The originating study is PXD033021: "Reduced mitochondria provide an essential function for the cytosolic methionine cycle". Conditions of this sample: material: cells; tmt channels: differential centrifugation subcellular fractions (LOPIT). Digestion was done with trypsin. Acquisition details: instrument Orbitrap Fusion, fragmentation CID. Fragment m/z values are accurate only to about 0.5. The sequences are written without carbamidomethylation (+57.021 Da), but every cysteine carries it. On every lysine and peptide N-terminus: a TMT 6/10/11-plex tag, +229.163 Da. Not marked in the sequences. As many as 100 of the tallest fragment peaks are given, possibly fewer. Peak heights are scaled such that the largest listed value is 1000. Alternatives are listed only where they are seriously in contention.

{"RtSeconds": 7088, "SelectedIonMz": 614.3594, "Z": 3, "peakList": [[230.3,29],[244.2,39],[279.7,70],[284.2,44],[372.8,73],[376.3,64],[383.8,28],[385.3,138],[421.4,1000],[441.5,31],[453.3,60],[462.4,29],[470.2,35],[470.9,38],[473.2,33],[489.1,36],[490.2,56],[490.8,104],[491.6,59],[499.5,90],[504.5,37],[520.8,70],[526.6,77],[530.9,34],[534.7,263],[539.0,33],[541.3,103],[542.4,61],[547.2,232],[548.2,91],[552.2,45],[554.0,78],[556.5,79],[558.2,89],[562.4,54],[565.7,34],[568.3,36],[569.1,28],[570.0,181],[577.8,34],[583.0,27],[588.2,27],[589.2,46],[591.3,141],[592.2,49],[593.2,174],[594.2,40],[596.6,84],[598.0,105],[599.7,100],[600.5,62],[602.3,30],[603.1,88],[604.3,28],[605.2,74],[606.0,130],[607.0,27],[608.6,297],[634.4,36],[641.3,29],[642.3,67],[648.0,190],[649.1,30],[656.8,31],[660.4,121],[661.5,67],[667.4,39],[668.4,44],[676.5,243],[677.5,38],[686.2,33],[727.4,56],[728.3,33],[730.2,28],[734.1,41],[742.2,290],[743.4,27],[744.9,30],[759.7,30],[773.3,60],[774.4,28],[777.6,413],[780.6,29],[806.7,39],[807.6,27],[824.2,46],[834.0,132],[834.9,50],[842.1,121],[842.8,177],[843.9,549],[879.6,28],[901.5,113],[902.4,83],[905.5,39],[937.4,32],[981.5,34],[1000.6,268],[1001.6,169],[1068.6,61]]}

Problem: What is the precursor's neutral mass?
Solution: 1840.056 Da, found by subtracting 1.00728 from the m/z and multiplying the difference by 3.

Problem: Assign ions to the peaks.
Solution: b6^2 421.4, b14^2 777.6, prec-H2O^3 608.6, b13^2 742.2, y10 1000.6, b9^2 534.7, b12^2 676.5, y5 547.2, b11^2 648.0, y10 M+1 1001.6, b10^2 591.3, b15^2 834.0, y6 660.4, y9 901.5, b8-NH3^2 or b8-H2O^2 490.8, b3-NH3 541.3, y5 M+1 548.2, b8^2 499.5, y11^2 or b3 558.2, y9 M+1 902.4, y6 M+1 661.5, b9 1068.6

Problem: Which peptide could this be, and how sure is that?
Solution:
1. ATRPADVGALLGMALR (confident, 99%)

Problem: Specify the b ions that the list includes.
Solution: b6, b8, b9, b10, b11, b12, b13, b14 and b15.

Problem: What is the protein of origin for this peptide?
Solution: Hydroxylamine reductase (PAPYR_368, A0ABQ8UW65), residues 176 to 191 (shared; other genes: 2).